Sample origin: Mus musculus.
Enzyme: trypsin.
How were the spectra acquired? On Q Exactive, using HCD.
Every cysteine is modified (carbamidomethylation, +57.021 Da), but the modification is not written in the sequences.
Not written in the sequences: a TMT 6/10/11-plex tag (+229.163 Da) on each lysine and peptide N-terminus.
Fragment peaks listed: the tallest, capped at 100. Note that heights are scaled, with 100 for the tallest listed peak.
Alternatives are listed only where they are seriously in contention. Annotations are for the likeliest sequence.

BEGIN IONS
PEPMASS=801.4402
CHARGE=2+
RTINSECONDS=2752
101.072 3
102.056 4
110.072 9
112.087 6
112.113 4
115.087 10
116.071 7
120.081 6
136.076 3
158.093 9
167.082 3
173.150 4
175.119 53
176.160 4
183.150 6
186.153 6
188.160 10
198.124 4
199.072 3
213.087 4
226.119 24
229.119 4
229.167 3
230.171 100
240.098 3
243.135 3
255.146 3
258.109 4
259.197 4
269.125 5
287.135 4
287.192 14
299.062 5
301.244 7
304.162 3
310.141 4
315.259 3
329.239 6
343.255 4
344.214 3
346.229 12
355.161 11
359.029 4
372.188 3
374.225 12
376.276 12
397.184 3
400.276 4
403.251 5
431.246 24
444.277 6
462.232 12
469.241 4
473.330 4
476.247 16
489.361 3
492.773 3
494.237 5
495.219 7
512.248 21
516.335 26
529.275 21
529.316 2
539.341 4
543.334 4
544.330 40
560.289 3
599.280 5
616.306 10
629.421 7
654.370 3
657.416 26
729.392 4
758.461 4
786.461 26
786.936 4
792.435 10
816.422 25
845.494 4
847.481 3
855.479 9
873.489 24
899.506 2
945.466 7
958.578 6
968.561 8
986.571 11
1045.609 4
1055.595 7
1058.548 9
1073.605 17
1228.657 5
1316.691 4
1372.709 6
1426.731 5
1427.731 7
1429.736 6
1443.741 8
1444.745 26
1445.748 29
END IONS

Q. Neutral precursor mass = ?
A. Applying (m/z − 1.00728) × 2 yields 1600.866 Da.

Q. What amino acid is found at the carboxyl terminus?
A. Arginine, symbol R.

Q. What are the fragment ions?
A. 101.072 = Imm-Q, 102.056 = Imm-E, 112.087 = Imm-R-NH3, 158.093 = y1-NH3+, 175.119 = y1+, 198.124 = internal PQ-CO, 226.119 = internal PQ, 230.171 = intact tag, 240.098 = internal QE-H2O, 243.135 = internal LE, 258.109 = internal QE, 259.197 = a1+, 287.135 = y2-NH3+, 287.192 = b1+, 304.162 = y2+, 346.229 = a2+, 355.161 = internal PQE, 374.225 = b2+, 403.251 = a3+, 431.246 = b3+, 512.248 = y4-NH3+, 516.335 = a4+, 529.275 = y4+, 544.330 = b4+, 599.280 = y5-NH3+, 616.306 = y5+, 629.421 = a5+, 657.416 = b5+, 729.392 = y6+, 758.461 = a6+, 786.461 = b6+, 792.435 = precursor-H2O++, 816.422 = y7+, 845.494 = a7+, 855.479 = b7-H2O+, 873.489 = b7+, 945.466 = y8+, 958.578 = a8+, 968.561 = b8-H2O+, 986.571 = b8+, 1045.609 = a9+, 1055.595 = b9-H2O+, 1058.548 = y9+, 1073.605 = b9+, 1228.657 = y11+

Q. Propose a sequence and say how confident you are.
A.
1) GSGLLESLSPQER (0.99)

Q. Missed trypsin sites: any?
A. Count: 0.

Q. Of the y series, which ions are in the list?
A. y1, y2, y4, y5, y6, y7, y8, y9 and y11.